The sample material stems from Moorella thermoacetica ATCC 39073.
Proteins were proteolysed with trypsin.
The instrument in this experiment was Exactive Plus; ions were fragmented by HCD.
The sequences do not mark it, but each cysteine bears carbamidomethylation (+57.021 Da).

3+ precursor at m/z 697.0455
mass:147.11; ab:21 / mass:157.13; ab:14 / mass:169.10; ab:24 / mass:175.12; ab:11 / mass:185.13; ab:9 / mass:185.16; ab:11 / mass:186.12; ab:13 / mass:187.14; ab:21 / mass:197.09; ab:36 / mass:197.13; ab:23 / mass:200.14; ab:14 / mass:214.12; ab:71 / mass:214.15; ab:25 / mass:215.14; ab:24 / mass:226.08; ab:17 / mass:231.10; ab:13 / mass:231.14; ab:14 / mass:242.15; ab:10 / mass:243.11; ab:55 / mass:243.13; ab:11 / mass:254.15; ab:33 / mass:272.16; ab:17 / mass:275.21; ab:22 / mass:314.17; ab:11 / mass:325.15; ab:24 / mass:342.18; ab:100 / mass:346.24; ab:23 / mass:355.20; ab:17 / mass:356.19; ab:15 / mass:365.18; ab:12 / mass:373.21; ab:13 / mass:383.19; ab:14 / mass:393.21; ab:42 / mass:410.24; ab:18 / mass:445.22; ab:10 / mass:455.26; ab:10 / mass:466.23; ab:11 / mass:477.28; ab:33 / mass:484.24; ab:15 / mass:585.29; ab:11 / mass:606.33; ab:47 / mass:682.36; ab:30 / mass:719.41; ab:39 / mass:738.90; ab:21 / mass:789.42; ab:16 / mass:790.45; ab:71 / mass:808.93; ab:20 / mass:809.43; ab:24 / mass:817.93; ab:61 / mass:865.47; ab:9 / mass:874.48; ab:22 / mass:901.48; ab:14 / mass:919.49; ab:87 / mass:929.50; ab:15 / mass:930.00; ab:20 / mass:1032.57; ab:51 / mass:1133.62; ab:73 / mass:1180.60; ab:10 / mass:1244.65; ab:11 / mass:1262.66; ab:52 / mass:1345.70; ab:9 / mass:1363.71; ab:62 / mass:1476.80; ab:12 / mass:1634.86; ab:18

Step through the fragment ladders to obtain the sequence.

With m/z 697.0455 and charge 3+, the precursor has a neutral mass of 2088.115 Da.

The y ladder begins at 19.018 (water plus a proton) and is read from the C-terminus:
y1 147.11: +128.09 = K
y2 275.21: +128.10 = K
y3 346.24: +71.03 = A
y4 477.28: +131.04 = M
y5 606.33: +129.05 = E
y6 719.41: +113.08 = L/I
y7 790.45: +71.04 = A
y8 919.49: +129.04 = E
y9 1032.57: +113.08 = L/I
y10 1133.62: +101.05 = T
y11 1262.66: +129.04 = E
y12 1363.71: +101.05 = T
y13 1476.80: +113.09 = L/I
y15 1634.86: +158.06 = perhaps A + S, or G + T (order unknown)
Intact peptide (MH+) less the final y ion: 454.26 = an unassigned stretch

The b-ion series, read from the N-terminus, with a start of 1.007 (one proton):
b2 214.12: +213.11 = perhaps G + R, or N + V (order unknown)
b3 342.18: +128.06 = Q
b4 455.26: +113.08 = L/I

Partial sequence: [213.11 Da]QL[158.06 Da]LTETLEALEMAKK. Read L as L or I.

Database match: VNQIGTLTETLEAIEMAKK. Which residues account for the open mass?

VN weighs 213.111, for the gap of 213.11.
GT weighs 158.069, for the gap of 158.06.
The peptide's calculated mass is 2088.114 Da.

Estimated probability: 0.99
Peak labels: 342.18 (b3) | 919.49 (y8) | 1133.62 (y10) | 790.45 (y7) | 214.12 (b2) | 1363.71 (y12) | 817.93 (y15²⁺) | 243.11 (internal NQ) | 1262.66 (y11) | 1032.57 (y9) | 606.33 (y5) | 719.41 (y6) | 197.09 (b2-NH3) | 477.28 (y4) | 254.15 (internal IGT-H2O) | 682.36 (y12²⁺) | 214.15 (internal QI-CO) | 325.15 (b3-NH3) | 809.43 (y15-NH3²⁺) | 215.14 (internal TL) | 197.13 (internal TL-H2O) | 346.24 (y3) | 874.48 (y16²⁺) | 275.21 (y2) | 187.14 (internal TL-CO) | 147.11 (y1) | 738.90 (y13²⁺) | 930.00 (y17-NH3²⁺) | 808.93 (y15-H2O²⁺) | 1634.86 (y15) | 272.16 (internal IGT) | 789.42 (y14²⁺) | 356.19 (internal NQI) | 929.50 (y17-H2O²⁺) | 157.13 (internal AI-CO) | 901.48 (y8-H2O) | 200.14 (internal AK) | 231.10 (internal TE) | 373.21 (internal GTLT) | 186.12 (a2) | 1476.80 (y13) | 1244.65 (y11-H2O) | 243.13 (internal LE) | 242.15 (internal QI) | 455.26 (b4) | 1345.70 (y12-H2O) | 865.47 (y16-H2O²⁺) | 185.13 (internal AI)